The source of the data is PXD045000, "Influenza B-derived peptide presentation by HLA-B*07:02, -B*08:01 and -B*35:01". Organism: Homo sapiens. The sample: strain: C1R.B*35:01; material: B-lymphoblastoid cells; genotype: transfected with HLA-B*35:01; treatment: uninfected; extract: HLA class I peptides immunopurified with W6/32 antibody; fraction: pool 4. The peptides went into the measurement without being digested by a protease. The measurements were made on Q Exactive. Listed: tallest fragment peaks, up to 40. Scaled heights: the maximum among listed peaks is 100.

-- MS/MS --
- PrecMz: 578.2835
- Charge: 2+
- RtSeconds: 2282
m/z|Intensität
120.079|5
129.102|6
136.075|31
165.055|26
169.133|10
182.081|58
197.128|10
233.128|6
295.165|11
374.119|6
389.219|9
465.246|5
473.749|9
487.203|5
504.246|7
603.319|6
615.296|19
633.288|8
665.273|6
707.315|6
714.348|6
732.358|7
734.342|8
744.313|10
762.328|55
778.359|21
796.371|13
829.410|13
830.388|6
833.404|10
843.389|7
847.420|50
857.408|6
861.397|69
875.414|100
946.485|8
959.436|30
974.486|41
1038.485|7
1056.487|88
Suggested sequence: VPYKDEELY, 99%
Formula: C54H78N10O18
Calculated monoisotopic mass: 1154.5496 Da
Mass error: +2.5 ppm
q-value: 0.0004
Residues the ladder does not order: K4-D5
Labelled peaks: {"136.08": "immonium Y", "169.13": "a2", "182.08": "y1", "197.13": "b2", "295.17": "y2", "374.12": "DEE internal", "389.22": "PYK internal", "487.20": "DEEL internal", "504.25": "PYKD internal", "603.32": "b5", "633.29": "PYKDE internal", "714.35": "b6-H2O", "732.36": "b6", "762.33": "PYKDEE internal", "778.36": "y6-H2O", "796.37": "y6", "833.40": "a7", "843.39": "b7-H2O", "861.40": "b7", "946.49": "a8", "959.44": "y7", "974.49": "b8", "1038.49": "y8-H2O", "1056.49": "y8"}